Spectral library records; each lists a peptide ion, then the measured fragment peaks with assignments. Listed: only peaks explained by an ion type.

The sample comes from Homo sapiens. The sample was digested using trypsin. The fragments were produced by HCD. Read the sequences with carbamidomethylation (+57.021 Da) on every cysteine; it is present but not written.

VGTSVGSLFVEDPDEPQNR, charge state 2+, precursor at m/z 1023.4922
- 101.071|1.9 <imm. Q>
- 120.081|5.9 <imm. F>
- 129.103|7.4 <a2>
- 175.119|10.1 <y1>
- 226.118|3.8 <int(PQ)>
- 240.135|4.8 <b3-H2O>
- 258.145|6.4 <b3>
- 289.163|4.5 <y2>
- 327.166|19.0 <b4-H2O>
- 345.178|8.6 <b4>
- 405.214|4.0 <int(GSLF)>
- 416.250|7.1 <a5>
- 426.236|15.4 <b5-H2O>
- 444.245|5.2 <b5>
- 483.258|4.7 <b6-H2O>
- 497.246|4.2 <y4-NH3>
- 514.272|52.2 <y4>
- 570.287|4.1 <b7-H2O>
- 625.303|4.2 <y5-H2O>
- 643.316|41.2 <y5>
- 683.372|13.9 <b8-H2O>
- 701.386|5.6 <b8>
- 758.345|2.2 <y6>
- 830.442|10.7 <b9-H2O>
- 855.394|100.0 <y7>
- 929.504|2.3 <b10-H2O>
- 947.518|2.3 <b10>
- 970.420|20.0 <y8>
- 1081.445|2.3 <y9-H2O>
- 1099.462|38.1 <y9>
- 1173.565|2.0 <b12-H2O>
- 1191.577|5.3 <b12>
- 1198.531|35.2 <y10>
- 1345.601|47.6 <y11>
- 1458.694|10.2 <y12>
- 1545.723|10.7 <y13>
- 1602.738|27.4 <y14>
- 1701.789|2.3 <y15>
Conf.: almost certain